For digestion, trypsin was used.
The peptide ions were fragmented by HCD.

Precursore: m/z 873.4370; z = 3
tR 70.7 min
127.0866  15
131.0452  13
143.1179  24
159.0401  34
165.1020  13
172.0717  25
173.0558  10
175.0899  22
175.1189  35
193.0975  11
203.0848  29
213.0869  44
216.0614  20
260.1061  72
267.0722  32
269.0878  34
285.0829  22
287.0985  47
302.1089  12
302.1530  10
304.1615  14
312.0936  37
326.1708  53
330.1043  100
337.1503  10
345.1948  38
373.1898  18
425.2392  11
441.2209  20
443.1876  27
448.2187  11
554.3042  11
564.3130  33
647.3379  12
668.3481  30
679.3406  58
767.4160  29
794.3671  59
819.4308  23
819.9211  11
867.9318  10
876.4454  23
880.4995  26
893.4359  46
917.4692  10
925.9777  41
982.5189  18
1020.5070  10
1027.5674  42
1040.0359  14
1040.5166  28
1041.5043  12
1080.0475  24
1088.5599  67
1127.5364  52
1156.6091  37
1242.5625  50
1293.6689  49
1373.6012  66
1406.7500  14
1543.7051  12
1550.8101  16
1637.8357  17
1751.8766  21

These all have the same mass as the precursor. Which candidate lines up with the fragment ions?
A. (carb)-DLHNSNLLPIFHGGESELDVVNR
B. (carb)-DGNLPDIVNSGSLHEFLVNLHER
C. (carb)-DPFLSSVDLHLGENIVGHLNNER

B, sequence (carb)-DGNLPDIVNSGSLHEFLVNLHER.

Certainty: 99%
Peak labels:
131.0452	a1
159.0401	b1
172.0717	GN internal
175.1189	y1
213.0869	PD internal
216.0614	b2
302.1089	a3
304.1615	y2
312.0936	b3-H2O
326.1708	LPD internal
330.1043	b3
425.2392	PDIV internal
441.2209	y3
443.1876	b4
554.3042	y4
647.3379	y10²⁺
668.3481	y5
767.4160	y6
819.4308	y14²⁺
867.9318	y15-NH3²⁺
876.4454	y15²⁺
880.4995	y7
917.4692	y16-NH3²⁺
925.9777	y16²⁺
982.5189	y17²⁺
1027.5674	y8
1040.0359	y18²⁺
1080.0475	y19-NH3²⁺
1088.5599	y19²⁺
1156.6091	y9
1293.6689	y10
1406.7500	y11
1550.8101	y13
1637.8357	y14
1751.8766	y15